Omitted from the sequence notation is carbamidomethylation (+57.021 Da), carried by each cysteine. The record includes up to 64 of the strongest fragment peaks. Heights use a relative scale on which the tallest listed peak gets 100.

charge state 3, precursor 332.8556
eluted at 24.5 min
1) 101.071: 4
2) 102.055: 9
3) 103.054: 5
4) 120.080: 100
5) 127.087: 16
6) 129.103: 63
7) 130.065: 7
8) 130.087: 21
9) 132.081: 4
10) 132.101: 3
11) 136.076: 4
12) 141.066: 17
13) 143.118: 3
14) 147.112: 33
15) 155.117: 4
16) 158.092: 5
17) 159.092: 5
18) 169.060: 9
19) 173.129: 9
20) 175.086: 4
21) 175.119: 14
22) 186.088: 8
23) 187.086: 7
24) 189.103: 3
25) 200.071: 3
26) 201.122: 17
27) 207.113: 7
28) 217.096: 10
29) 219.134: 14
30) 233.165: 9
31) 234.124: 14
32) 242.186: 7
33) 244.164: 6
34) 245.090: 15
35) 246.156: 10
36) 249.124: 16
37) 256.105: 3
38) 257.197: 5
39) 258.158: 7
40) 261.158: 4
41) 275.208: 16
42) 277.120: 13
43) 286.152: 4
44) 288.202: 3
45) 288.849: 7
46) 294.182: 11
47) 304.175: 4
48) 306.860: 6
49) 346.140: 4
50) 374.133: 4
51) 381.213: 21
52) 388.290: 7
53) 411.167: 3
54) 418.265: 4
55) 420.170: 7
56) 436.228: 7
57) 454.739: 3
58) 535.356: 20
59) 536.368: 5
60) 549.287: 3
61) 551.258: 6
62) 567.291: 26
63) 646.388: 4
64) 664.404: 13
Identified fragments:
* 147.112 = y1 +K
* 275.208 = y2 +K
* 388.290 = y3 +L
* 535.356 = y4 +F
* 664.404 = y5 +E
* 186.088 = b2 +AN
* 129.103 = y1-H2O
* 130.087 = y1-NH3
* 257.197 = y2-H2O
* 646.388 = y5-H2O
* 454.739 = y7-NH3^2+
* 169.060 = b2-NH3
* 158.092 = a2
* 102.055 = E immonium
* 120.080 = F immonium
Sequences that fit:
* ANFEFLKK 0.99
Elemental formula: C48H73N11O12
Theoretical neutral mass: 995.5440 Da
Error: +1.0 ppm
Share of listed intensity explained: 45%
Backbone bonds with an ion: 6 of 7
Residues whose order the peaks leave open: A1-N2

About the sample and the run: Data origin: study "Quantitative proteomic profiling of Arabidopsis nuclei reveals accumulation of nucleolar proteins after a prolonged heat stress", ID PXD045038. This one is from Arabidopsis thaliana. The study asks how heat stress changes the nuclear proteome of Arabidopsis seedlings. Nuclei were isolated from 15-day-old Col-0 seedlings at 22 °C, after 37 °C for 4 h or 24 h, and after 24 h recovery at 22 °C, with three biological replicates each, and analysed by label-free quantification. Sample details: strain: Col-0; material: seedling nuclei; time: 15-day-old seedlings; medium: MS medium with 1% sucrose; extract: nuclear protein extract. The enzyme used for digestion was trypsin. Recorded on Q Exactive Plus.